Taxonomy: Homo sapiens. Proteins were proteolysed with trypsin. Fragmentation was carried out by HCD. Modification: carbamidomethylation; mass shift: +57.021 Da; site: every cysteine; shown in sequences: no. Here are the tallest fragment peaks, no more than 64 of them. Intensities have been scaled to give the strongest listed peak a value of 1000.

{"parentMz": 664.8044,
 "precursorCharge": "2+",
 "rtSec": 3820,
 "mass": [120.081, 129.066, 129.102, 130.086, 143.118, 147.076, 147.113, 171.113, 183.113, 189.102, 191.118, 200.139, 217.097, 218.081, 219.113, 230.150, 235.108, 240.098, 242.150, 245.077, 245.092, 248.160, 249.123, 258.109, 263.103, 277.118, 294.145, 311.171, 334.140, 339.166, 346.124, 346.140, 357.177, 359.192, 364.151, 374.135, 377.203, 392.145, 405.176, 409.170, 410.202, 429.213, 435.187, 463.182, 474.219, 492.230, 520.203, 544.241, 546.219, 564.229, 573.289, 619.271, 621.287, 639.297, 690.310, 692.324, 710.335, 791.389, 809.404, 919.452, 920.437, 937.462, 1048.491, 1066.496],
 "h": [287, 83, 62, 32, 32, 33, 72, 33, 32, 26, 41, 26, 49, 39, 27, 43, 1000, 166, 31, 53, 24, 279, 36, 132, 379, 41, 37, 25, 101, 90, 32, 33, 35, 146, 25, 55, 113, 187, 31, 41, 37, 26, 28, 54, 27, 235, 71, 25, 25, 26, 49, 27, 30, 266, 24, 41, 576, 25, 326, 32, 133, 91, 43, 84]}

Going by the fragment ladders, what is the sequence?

The neutral mass is 1327.594 Da for the 2+ precursor at m/z 664.8044.

y-ion series, C-terminus onward, starting at 19.018 (water plus a proton):
y1 147.113: +128.095 = K
y2 248.160: +101.047 = T
y3 377.203: +129.043 = E
y4 492.230: +115.027 = D
y5 639.297: +147.067 = F
y6 710.335: +71.038 = A
y7 809.404: +99.069 = V
y8 937.462: +128.058 = Q
y9 1066.496: +129.034 = E
Whole peptide (MH+) minus the last y ion: 262.11 = possibly D + F (order not shown)

b series read N-terminus first; origin at a proton (1.007):
b2 263.103: +262.096 = possibly D + F, or M + M (order not shown)
b3 392.145: +129.042 = E
b4 520.203: +128.058 = Q
b5 619.271: +99.068 = V
b6 690.310: +71.039 = A

So far the sequence reads [262.096]EQVAFDETK, with masses in place of the unread parts.

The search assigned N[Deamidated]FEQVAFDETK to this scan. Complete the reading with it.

Gap 262.096 -> N[Deamidated]F (262.095)
The peptide's calculated mass is 1327.593 Da.

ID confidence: 99%
Peak annotations: 120.081 [imm F], 129.102 [y1-H2O], 130.086 [y1-NH3], 143.118 [int VA-CO], 147.113 [y1], 171.113 [int VA], 191.118 [int AF-CO], 219.113 [int AF], 230.150 [y2-H2O], 235.108 [a2], 240.098 [int EQ-H2O], 245.077 [int DE], 245.092 [b2-H2O], 248.160 [y2], 249.123 [int FE-CO], 258.109 [int EQ], 263.103 [b2], 277.118 [int FE], 334.140 [int AFD], 339.166 [int EQV-H2O], 346.124 [int DET], 357.177 [int EQV], 359.192 [y3-H2O], 364.151 [a3], 374.135 [b3-H2O], 377.203 [y3], 392.145 [b3], 405.176 [int FEQ], 463.182 [int AFDE], 474.219 [y4-H2O], 492.230 [y4], 520.203 [b4], 619.271 [b5], 621.287 [y5-H2O], 639.297 [y5], 690.310 [b6], 692.324 [y6-H2O], 710.335 [y6], 791.389 [y7-H2O], 809.404 [y7], 919.452 [y8-H2O], 920.437 [y8-NH3], 937.462 [y8], 1048.491 [y9-H2O], 1066.496 [y9]